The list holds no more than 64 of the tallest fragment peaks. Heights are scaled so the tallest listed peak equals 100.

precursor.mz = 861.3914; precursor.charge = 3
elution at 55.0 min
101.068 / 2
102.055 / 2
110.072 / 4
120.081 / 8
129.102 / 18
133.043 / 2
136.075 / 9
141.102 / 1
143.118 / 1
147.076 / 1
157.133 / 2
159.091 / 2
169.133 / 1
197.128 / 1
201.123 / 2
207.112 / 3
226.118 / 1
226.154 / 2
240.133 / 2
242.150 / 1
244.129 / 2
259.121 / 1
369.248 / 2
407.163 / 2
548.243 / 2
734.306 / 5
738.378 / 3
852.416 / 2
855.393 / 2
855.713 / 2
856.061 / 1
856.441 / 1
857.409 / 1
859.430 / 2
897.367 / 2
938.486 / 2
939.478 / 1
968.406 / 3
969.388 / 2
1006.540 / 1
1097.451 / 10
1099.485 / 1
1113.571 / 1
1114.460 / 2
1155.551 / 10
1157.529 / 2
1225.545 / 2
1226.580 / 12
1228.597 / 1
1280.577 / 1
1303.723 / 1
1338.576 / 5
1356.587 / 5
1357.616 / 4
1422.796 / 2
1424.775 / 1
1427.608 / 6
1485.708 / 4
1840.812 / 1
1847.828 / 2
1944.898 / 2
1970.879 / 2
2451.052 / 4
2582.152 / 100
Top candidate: ERFDADYAEKMAGC(+57.02)SLSFRSEL
ID confidence: 99%
Modifications: carbamidomethylation on C14; Chemical formula: C110H168N30O38S2; Theoretical neutral mass: 2581.1577 Da; Mass error: -2.1 ppm; Backbone bonds with an ion: 11 of 21; Neutral mass: 2581.152 Da
Peak identities:
101.068 / 2 = n/a
102.055 / 2 = a1
110.072 / 4 = n/a
120.081 / 8 = imm. F
129.102 / 18 = n/a
133.043 / 2 = imm. C(cam)
136.075 / 9 = imm. Y
141.102 / 1 = n/a
143.118 / 1 = n/a
147.076 / 1 = n/a
157.133 / 2 = n/a
159.091 / 2 = n/a
169.133 / 1 = n/a
197.128 / 1 = n/a
201.123 / 2 = n/a
207.112 / 3 = n/a
226.118 / 1 = n/a
226.154 / 2 = n/a
240.133 / 2 = n/a
242.150 / 1 = n/a
244.129 / 2 = y4-NH3++
259.121 / 1 = n/a
369.248 / 2 = n/a
407.163 / 2 = n/a
548.243 / 2 = b4
734.306 / 5 = b6
738.378 / 3 = y6
852.416 / 2 = n/a
855.393 / 2 = parent-H2O+++
855.713 / 2 = parent-NH3+++
856.061 / 1 = n/a
856.441 / 1 = n/a
857.409 / 1 = n/a
859.430 / 2 = n/a
897.367 / 2 = b7
938.486 / 2 = y8
939.478 / 1 = n/a
968.406 / 3 = b8
969.388 / 2 = n/a
1006.540 / 1 = n/a
1097.451 / 10 = b9
1099.485 / 1 = n/a
1113.571 / 1 = n/a
1114.460 / 2 = n/a
1155.551 / 10 = y10
1157.529 / 2 = n/a
1225.545 / 2 = b10
1226.580 / 12 = y11
1228.597 / 1 = n/a
1280.577 / 1 = n/a
1303.723 / 1 = n/a
1338.576 / 5 = b11-H2O
1356.587 / 5 = b11
1357.616 / 4 = y12
1422.796 / 2 = n/a
1424.775 / 1 = n/a
1427.608 / 6 = b12
1485.708 / 4 = y13
1840.812 / 1 = n/a
1847.828 / 2 = n/a
1944.898 / 2 = n/a
1970.879 / 2 = n/a
2451.052 / 4 = b21
2582.152 / 100 = parent

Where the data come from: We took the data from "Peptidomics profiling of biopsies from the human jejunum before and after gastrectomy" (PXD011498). This sample is of Homo sapiens origin. The study asks whether the peptide hormone content of the human jejunum changes after total gastrectomy, which could explain the raised plasma GLP-1 and PYY seen after surgery. Jejunal biopsies taken at surgery were compared with endoscopic biopsies from the same site after surgery, using intact-peptide LC-MS/MS. Biopsies were homogenised in 6 M guanidine HCl, proteins were precipitated with 80% acetonitrile, and peptides were cleaned by HLB micro-elution SPE, then reduced and alkylated. Nano/normal-flow LC-MS/MS ran on a Q Exactive Plus with data-dependent acquisition; peptides were identified in Peaks. Sample details: material: jejunum biopsy tissue; extract: peptides, guanidine HCl homogenate, acetonitrile precipitation, HLB solid phase extraction, reduced and alkylated. Digestion: none; peptides measured without protease treatment.